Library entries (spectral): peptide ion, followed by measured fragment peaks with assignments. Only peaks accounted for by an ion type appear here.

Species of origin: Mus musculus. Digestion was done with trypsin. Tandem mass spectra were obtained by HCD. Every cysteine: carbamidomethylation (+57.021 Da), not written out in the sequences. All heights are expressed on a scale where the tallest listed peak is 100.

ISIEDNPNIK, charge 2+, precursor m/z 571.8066
129.102 ... 50 <y1-H2O>
130.086 ... 28 <y1-NH3>
147.113 ... 31 <y1>
173.128 ... 100 <a2>
183.113 ... 12 <b2-H2O>
184.108 ... 7 <internal NP-CO>
201.123 ... 48 <b2>
212.103 ... 53 <internal NP>
215.139 ... 17 <internal IE-CO>
243.134 ... 8 <internal IE>
260.197 ... 13 <y2>
296.196 ... 8 <b3-H2O>
325.187 ... 22 <internal PNI>
341.109 ... 9 <internal EDN-H2O>
357.213 ... 7 <y3-NH3>
359.119 ... 8 <internal EDN>
374.239 ... 7 <y3>
439.229 ... 6 <internal NPNI>
441.172 ... 7 <internal DNPN>
454.265 ... 16 <y4-NH3>
471.292 ... 77 <y4>
568.308 ... 6 <y5-NH3>
585.335 ... 27 <y5>
700.362 ... 27 <y6>
811.394 ... 12 <y7-H2O>
829.404 ... 49 <y7>
942.488 ... 18 <y8>
1029.522 ... 23 <y9>
Certainty: 99%